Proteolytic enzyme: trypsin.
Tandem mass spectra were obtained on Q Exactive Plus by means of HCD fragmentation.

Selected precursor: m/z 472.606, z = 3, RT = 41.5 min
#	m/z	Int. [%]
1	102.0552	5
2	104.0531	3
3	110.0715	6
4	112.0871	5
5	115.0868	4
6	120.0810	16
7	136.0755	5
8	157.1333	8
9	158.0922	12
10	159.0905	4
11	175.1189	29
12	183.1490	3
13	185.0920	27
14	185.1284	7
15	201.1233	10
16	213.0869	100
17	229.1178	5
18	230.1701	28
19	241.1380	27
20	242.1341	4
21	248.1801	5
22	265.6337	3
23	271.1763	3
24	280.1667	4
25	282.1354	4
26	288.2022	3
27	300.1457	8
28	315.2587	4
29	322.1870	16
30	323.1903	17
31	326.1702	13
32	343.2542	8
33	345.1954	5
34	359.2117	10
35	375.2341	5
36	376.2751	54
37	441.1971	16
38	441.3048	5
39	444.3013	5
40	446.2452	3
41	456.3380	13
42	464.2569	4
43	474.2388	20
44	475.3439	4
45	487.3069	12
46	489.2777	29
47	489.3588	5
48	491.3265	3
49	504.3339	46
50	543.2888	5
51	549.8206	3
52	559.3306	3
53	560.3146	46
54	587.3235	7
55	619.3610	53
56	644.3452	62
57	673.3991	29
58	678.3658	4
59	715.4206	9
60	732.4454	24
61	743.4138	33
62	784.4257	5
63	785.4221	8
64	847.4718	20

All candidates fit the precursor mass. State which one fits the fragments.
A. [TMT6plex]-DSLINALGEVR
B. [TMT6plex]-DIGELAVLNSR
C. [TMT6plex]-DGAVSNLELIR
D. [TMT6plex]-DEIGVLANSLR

The answer is [TMT6plex]-DEIGVLANSLR, option D. Count of matched b and y ions: 2 for A, 4 for B, 3 for C and 11 for D.

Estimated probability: 99%
Interpreted peaks: y1 = 175.12; y2 = 288.20; y3 = 375.23; y4 = 489.28; y5 = 560.31; y6 = 673.40; b1 = 345.20; b2 = 474.24; b3 = 587.32; b4 = 644.35; b5 = 743.41; y1-17 = 158.09; y2-17 = 271.18; y5-17 = 543.29; a2 = 446.25; a3 = 559.33; a5 = 715.42; imm E = 102.06; imm R-17 = 112.09; intact tag = 230.17